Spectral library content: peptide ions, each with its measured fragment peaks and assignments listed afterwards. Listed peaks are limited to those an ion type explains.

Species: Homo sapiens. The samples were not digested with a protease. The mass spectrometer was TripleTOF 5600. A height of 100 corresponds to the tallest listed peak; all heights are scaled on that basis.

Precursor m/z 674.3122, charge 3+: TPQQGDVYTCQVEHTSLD
110.070 (int. 31) H immonium; 136.073 (int. 100) Y immonium; 171.115 (int. 19) a2; 247.128 (int. 35) y2; 272.124 (int. 18) int GDV; 333.116 (int. 16) int TCQ; 411.192 (int. 24) int PQQG; 455.221 (int. 41) b4; 526.231 (int. 20) int PQQGD; 554.254 (int. 43) y5-H2O
558.251 (int. 20) y10-NH3²⁺; 572.286 (int. 33) y5; 627.273 (int. 57) b6; 701.297 (int. 27) y6; 708.343 (int. 29) b7-H2O; 726.337 (int. 33) b7; 782.360 (int. 25) y7-H2O; 785.321 (int. 22) b14-NH3²⁺; 800.373 (int. 20) y7; 871.428 (int. 28) b8-H2O
878.882 (int. 41) b16-H2O²⁺; 887.891 (int. 31) b16²⁺; 889.401 (int. 47) b8; 935.440 (int. 15) b17-H2O²⁺; 944.420 (int. 31) b17²⁺; 972.472 (int. 49) b9-H2O; 990.464 (int. 24) b9; 1013.429 (int. 15) y9-H2O; 1031.438 (int. 15) y9; 1114.507 (int. 25) y10-H2O
1132.522 (int. 21) y10; 1320.552 (int. 16) b12; 1449.662 (int. 17) b13; 1586.712 (int. 24) b14; 1756.798 (int. 48) b16-H2O; 1774.816 (int. 42) b16
Confidence: firm